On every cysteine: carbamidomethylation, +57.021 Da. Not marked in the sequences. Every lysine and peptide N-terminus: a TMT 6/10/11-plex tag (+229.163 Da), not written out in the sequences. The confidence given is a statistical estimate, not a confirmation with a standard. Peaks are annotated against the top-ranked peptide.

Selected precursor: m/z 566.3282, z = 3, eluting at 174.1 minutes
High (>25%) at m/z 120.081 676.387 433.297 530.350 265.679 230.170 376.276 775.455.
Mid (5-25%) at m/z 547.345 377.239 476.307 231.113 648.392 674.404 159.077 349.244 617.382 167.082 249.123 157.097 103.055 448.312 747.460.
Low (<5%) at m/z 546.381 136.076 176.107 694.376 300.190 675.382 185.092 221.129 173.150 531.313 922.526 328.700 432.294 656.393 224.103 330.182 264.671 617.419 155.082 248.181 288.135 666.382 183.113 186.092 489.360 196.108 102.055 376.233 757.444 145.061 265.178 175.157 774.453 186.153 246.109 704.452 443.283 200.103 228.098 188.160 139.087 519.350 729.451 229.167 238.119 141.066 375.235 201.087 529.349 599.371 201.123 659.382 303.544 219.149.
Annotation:
- imm E, 102.055
- imm F, 120.081
- int. TG-H2O, 141.066
- int. GS, 145.061
- int. PG, 155.082
- int. SP-CO, 157.097
- int. TG, 159.077
- int. SP-H2O, 167.082
- int. SP, 185.092
- int. AE, 201.087
- int. FT-CO, 221.129
- int. TGS-H2O, 228.098
- tag ion, 230.170
- int. FT-H2O, 231.113
- int. TGS, 246.109
- int. FT, 249.123
- y3^2+, 265.679
- y4-H2O^2+, 300.190
- y5-H2O^2+, 328.700
- a1, 349.244
- y1, 376.276
- b1, 377.239
- y2, 433.297
- a2, 448.312
- b2, 476.307
- a3, 519.350
- y3, 530.350
- b3, 547.345
- y4-H2O, 599.371
- y4, 617.382
- a4, 648.392
- y5-H2O, 656.393
- y5, 674.404
- b4, 676.387
- a5, 747.460
- b5-H2O, 757.444
- b5, 775.455
- b6, 922.526
Sequence: FVAEVFTGSPGK
Estimated probability: 99%
Other contenders: none in contention
Modified residues: only the fixed ones
Calculated monoisotopic mass: 1695.9602 Da
Precursor error: +1.5 ppm
Explained intensity: 86%
Bond coverage: 11 of 11
Species: Emiliania huxleyi
Precursor neutral mass: 1695.963 Da
Peptide ends: one end was not made by the enzyme
Residues the ladder does not order: none

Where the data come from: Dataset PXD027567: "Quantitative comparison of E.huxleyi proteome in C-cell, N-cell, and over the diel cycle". Taxonomy: Emiliania huxleyi. The digest was prepared with trypsin. Run on Q Exactive HF, fragmented with HCD.